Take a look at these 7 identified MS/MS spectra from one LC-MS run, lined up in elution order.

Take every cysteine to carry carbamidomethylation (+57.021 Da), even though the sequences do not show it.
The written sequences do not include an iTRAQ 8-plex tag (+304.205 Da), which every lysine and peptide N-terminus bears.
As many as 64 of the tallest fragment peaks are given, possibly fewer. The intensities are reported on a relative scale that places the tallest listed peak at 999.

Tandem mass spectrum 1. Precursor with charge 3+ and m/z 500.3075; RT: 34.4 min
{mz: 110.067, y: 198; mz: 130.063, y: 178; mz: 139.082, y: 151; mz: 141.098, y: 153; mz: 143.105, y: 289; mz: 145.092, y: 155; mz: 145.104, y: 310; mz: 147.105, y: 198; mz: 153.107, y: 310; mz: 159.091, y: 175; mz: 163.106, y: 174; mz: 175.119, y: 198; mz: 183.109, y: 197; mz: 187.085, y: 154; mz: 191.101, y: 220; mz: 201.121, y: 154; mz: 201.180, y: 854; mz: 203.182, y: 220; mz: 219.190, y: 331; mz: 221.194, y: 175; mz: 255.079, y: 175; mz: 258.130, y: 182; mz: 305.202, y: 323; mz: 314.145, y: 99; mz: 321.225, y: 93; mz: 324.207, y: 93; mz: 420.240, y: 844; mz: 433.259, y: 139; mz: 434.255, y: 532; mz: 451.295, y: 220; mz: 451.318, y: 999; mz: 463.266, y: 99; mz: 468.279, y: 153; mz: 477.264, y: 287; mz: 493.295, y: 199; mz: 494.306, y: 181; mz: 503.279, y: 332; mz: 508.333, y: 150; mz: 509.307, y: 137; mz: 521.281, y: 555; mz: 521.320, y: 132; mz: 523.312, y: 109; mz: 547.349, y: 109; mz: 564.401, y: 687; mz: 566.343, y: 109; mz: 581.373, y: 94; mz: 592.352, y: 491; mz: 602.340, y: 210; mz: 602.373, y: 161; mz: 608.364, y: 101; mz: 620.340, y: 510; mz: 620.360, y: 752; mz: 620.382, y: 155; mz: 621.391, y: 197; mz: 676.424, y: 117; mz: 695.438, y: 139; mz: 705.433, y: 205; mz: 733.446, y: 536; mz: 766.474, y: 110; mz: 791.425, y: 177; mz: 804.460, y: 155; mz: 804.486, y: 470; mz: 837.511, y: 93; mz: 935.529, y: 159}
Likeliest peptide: DTVLAMLK (probable, 95%)
Monoisotopic mass: 1497.9050 Da; Explained intensity: 40%
Peak assignments:
m/z 451.318: y1
m/z 564.401: y2
m/z 695.438: y3
m/z 766.474: y4
m/z 420.240: b1
m/z 521.281: b2
m/z 620.360: b3
m/z 733.446: b4
m/z 804.486: b5
m/z 935.529: b6
m/z 503.279: b2-H2O
m/z 602.340: b3-H2O
m/z 493.295: a2
m/z 592.352: a3
m/z 494.306: precursor-H2O+++

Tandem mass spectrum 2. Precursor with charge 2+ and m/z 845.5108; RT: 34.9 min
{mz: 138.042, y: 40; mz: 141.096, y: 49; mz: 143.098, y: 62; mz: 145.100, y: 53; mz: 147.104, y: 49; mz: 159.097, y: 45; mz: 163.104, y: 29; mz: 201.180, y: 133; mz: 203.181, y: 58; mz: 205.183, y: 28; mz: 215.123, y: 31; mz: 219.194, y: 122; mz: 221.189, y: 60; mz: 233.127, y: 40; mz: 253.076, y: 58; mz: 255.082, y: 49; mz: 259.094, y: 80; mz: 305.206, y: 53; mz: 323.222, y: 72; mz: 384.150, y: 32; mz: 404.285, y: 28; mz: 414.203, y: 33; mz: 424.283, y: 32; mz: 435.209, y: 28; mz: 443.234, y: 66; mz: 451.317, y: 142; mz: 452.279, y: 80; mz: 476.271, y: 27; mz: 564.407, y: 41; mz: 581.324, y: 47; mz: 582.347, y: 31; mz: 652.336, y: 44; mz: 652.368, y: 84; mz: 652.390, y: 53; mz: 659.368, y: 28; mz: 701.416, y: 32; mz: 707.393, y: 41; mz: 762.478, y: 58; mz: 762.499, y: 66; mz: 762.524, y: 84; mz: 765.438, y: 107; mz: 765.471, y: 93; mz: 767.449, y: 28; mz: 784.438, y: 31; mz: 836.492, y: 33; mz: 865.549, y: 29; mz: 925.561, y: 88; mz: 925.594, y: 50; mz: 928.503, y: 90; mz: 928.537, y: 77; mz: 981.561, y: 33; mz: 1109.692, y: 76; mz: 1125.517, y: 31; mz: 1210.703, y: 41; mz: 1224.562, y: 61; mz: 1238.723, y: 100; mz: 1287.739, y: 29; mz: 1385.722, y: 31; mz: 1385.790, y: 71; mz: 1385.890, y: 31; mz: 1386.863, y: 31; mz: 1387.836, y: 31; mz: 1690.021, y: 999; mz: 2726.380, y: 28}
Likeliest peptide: FEAIYPTLK (confident, 99%)
Monoisotopic mass: 1688.9963 Da; Explained intensity: 20%
Peak assignments:
m/z 451.317: y1
m/z 564.407: y2
m/z 762.499: y4
m/z 925.561: y5
m/z 1109.692: y7
m/z 1238.723: y8
m/z 452.279: b1
m/z 581.324: b2
m/z 765.438: b4
m/z 928.503: b5
m/z 424.283: a1
m/z 836.492: precursor-H2O++

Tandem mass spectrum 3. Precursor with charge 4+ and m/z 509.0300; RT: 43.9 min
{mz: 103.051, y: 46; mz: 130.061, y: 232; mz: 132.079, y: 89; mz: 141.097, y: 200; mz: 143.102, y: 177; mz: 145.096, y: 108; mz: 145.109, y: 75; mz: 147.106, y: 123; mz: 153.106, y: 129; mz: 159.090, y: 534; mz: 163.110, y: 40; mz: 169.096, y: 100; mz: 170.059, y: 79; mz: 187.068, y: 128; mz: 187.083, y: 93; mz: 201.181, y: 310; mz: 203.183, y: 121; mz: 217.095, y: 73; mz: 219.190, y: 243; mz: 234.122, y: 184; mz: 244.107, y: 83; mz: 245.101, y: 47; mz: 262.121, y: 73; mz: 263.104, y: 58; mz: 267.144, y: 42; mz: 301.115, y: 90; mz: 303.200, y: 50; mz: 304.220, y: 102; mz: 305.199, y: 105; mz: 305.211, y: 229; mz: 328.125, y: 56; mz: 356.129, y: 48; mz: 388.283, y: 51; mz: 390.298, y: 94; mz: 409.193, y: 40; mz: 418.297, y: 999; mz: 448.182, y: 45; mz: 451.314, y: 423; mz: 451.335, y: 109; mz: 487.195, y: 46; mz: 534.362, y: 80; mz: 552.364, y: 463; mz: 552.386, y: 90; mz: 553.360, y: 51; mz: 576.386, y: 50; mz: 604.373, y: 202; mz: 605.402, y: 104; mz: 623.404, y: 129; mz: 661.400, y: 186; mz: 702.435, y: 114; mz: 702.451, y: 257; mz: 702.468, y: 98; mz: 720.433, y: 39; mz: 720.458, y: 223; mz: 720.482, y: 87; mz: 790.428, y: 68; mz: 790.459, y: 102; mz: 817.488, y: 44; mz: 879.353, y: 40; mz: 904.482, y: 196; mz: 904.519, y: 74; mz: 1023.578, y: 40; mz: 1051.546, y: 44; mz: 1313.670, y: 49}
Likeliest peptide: LWGENFFDPATK (confident, 99%)
Monoisotopic mass: 2032.0879 Da; Explained intensity: 56%
Peak assignments:
m/z 451.314: y1
m/z 552.364: y2
m/z 623.404: y3
m/z 720.458: y4
m/z 418.297: b1
m/z 604.373: b2
m/z 661.400: b3
m/z 790.428: b4
m/z 904.482: b5
m/z 1051.546: b6
m/z 1313.670: b8
m/z 534.362: y2-H2O
m/z 605.402: y3-H2O
m/z 303.200: y3-H2O++
m/z 702.451: y4-H2O
m/z 817.488: y5-H2O
m/z 390.298: a1
m/z 576.386: a2
m/z 169.096: PA internal
m/z 244.107: WG internal
m/z 263.104: FD internal
m/z 301.115: GEN internal
m/z 448.182: GENF internal
m/z 487.195: WGEN internal
m/z 159.090: imm W
m/z 305.211: intact tag

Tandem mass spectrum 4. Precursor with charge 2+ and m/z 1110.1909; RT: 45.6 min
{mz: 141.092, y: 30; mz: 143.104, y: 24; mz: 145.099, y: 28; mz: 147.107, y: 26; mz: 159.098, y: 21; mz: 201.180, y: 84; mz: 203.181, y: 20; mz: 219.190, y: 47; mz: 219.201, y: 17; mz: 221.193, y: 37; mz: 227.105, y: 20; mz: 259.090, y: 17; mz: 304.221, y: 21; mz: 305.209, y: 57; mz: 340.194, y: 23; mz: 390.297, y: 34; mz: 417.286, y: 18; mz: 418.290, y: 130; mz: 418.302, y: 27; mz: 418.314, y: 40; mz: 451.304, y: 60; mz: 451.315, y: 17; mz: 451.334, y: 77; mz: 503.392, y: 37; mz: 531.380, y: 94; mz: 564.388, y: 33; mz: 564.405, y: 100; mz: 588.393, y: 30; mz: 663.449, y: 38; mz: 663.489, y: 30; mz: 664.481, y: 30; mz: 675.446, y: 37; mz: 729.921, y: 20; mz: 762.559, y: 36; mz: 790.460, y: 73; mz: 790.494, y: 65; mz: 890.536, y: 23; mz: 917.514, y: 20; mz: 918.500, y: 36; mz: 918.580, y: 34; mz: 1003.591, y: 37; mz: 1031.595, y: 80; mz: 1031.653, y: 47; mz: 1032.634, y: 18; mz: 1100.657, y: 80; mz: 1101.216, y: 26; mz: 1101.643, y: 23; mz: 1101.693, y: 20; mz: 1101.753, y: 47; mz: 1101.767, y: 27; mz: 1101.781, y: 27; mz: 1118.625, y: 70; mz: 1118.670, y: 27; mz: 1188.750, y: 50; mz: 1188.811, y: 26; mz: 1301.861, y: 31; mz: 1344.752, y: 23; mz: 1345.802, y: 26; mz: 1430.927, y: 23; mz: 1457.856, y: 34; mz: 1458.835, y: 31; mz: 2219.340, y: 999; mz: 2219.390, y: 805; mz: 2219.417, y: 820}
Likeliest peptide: LLGSDQLSPELVVLK (probable, 90%)
Monoisotopic mass: 2218.3398 Da; Explained intensity: 34%
Peak assignments:
m/z 451.315: y1
m/z 564.405: y2
m/z 1188.750: y8
m/z 418.302: b1
m/z 531.380: b2
m/z 588.393: b3
m/z 675.446: b4
m/z 790.460: b5
m/z 1031.595: b7
m/z 1118.625: b8
m/z 1344.752: b10
m/z 390.297: a1
m/z 503.392: a2
m/z 1101.643: precursor-NH3++
m/z 2219.340: precursor

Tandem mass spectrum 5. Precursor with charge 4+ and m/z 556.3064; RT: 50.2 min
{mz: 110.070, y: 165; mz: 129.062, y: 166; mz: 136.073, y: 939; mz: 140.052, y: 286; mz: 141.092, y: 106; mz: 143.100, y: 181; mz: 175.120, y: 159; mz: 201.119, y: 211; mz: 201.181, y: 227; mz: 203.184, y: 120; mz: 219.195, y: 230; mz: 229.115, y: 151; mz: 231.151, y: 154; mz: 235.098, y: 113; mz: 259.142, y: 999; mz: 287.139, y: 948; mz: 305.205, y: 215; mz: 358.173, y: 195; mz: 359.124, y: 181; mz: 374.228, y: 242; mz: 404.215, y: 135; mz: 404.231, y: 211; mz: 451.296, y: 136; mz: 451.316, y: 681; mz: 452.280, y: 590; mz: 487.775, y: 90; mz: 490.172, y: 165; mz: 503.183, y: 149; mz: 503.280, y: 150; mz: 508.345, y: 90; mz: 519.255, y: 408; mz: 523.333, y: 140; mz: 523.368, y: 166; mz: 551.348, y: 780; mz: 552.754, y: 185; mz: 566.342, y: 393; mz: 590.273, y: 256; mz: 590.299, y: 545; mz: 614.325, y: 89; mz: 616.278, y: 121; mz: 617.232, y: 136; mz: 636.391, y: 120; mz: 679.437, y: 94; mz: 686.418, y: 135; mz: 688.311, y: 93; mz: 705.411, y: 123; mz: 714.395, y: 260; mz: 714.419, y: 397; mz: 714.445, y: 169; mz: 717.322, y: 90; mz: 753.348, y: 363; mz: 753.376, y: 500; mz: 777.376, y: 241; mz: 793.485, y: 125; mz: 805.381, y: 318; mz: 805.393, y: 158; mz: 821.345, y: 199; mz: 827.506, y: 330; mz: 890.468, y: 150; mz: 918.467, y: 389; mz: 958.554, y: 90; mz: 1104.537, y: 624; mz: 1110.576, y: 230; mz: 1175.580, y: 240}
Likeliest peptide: FVYLMGADDINLDK (confident, 99%)
Monoisotopic mass: 2221.1914 Da; Explained intensity: 29%
Peak assignments:
m/z 451.316: y1
m/z 566.342: y2
m/z 679.437: y3
m/z 793.485: y4
m/z 452.280: b1
m/z 551.348: b2
m/z 714.419: b3
m/z 827.506: b4
m/z 958.554: b5
m/z 523.368: a2
m/z 686.418: a3
m/z 359.124: GADD internal
m/z 136.073: imm Y

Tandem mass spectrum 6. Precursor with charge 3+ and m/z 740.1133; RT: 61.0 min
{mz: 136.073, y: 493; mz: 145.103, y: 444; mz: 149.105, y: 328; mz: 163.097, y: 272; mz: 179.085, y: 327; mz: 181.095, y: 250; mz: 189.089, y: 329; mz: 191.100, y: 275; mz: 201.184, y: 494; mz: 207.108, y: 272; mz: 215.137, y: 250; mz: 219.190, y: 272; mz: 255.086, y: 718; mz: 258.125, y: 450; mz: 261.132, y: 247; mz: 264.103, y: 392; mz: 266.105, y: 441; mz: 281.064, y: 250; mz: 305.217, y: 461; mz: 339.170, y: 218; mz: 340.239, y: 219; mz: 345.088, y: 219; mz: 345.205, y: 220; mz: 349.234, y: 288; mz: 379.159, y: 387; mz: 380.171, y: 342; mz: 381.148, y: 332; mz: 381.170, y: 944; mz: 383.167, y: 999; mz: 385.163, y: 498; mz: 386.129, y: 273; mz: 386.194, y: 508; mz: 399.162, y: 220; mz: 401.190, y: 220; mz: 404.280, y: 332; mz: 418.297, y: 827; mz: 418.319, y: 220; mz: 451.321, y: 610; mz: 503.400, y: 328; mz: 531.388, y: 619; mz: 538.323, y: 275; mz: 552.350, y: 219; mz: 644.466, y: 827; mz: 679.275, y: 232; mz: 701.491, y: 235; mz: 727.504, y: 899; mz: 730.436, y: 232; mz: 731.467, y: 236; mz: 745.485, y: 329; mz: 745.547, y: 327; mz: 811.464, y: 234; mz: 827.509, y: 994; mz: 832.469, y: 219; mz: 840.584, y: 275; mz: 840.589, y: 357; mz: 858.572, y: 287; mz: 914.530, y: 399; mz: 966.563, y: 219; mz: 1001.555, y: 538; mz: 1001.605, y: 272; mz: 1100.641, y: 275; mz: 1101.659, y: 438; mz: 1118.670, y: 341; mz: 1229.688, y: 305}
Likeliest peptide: LLLTLMEVSSPTIIVER (confident, 99%)
Monoisotopic mass: 2217.2961 Da; Explained intensity: 26%
Peak assignments:
m/z 730.436: y6
m/z 827.509: y7
m/z 914.530: y8
m/z 1001.555: y9
m/z 1100.641: y10
m/z 1229.688: y11
m/z 418.297: b1
m/z 531.388: b2
m/z 644.466: b3
m/z 1118.670: b7
m/z 727.504: b4-H2O
m/z 840.584: b5-H2O

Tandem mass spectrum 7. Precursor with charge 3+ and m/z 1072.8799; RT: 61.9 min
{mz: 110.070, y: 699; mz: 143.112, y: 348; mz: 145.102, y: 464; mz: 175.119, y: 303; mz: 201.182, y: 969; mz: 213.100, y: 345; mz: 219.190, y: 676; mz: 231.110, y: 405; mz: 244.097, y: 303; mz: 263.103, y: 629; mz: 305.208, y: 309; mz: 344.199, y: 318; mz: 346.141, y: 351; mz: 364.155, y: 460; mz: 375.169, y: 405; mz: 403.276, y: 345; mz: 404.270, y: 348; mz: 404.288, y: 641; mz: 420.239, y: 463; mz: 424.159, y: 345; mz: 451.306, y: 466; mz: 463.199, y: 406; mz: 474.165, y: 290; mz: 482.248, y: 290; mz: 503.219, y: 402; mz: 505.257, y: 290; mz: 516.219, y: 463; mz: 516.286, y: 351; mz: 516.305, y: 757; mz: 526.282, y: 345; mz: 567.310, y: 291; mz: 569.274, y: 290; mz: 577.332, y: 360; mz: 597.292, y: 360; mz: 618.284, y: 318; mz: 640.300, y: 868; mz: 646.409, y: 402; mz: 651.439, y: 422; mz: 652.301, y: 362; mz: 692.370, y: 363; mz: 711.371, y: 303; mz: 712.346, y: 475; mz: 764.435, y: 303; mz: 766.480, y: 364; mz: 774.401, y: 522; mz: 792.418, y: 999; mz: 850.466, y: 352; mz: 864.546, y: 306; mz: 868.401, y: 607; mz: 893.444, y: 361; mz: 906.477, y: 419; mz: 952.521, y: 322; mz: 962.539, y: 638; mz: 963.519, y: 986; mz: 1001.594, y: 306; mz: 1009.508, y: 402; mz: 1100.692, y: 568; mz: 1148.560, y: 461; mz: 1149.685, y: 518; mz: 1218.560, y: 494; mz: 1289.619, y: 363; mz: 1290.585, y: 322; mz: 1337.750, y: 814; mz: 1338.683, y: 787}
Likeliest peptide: VLEQLNVFAHEDIDAAAEAMNDMPIR (probable, 90%)
Monoisotopic mass: 3215.5898 Da; Explained intensity: 17%
Peak assignments:
m/z 175.119: y1
m/z 516.305: y4
m/z 1218.560: y11
m/z 1289.619: y12
m/z 404.288: b1
m/z 646.409: b3
m/z 1001.594: b6
m/z 1100.692: b7
m/z 850.466: b12++
m/z 110.070: imm H

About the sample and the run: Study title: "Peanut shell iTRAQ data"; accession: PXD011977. The sample derives from Arachis hypogaea. The peptides come from proteins digested with trypsin. The instrument was TripleTOF 5600.